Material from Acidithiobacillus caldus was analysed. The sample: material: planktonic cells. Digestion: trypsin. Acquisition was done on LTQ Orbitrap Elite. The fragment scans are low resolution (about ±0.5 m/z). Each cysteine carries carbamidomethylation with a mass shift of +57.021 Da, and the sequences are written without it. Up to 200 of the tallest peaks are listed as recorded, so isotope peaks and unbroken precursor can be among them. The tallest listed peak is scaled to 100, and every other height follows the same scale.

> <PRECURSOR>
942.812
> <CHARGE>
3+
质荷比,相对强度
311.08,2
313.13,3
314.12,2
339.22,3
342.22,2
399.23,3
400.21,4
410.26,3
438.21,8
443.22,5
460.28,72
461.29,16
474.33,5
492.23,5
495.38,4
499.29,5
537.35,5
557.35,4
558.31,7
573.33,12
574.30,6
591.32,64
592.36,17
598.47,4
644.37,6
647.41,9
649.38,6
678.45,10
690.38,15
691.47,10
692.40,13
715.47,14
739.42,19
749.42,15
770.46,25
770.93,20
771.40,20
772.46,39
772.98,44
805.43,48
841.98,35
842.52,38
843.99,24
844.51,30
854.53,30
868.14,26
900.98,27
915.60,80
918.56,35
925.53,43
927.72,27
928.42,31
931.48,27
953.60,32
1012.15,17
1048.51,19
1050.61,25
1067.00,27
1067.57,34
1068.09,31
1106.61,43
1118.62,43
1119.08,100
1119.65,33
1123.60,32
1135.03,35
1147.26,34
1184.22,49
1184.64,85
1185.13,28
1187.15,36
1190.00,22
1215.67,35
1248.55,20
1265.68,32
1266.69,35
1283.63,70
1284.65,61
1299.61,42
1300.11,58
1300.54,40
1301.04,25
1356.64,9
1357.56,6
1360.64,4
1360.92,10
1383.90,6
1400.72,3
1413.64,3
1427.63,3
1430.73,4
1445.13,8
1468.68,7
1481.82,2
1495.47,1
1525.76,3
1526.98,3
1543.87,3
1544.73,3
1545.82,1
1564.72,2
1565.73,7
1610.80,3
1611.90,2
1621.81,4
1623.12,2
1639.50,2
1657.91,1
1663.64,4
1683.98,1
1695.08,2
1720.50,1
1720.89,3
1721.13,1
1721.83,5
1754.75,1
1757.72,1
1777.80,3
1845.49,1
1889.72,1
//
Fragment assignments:
1184.64: b11
460.28: y4
1283.63: b12
591.32: y5
1284.65: b12 isotope
1184.22: b22^2
805.43: y7
1106.61: y10
1118.62: b21^2
772.46: y14^2
918.56: y8
1265.68: b12-18
592.36: y5 isotope
461.29: y4 isotope
690.38: y6
573.33: b6
443.22: y4-17
474.33: b5
1621.81: b15
1544.73: y14 isotope
1720.89: b16
1543.87: y14
Putative peptide: LTSTAVTTDFFVPQLVGMIDVMPGMR
Chance of being right: 0.99
PTMs: none
Share of listed intensity explained: 32%
Cleavages seen: 11 of 25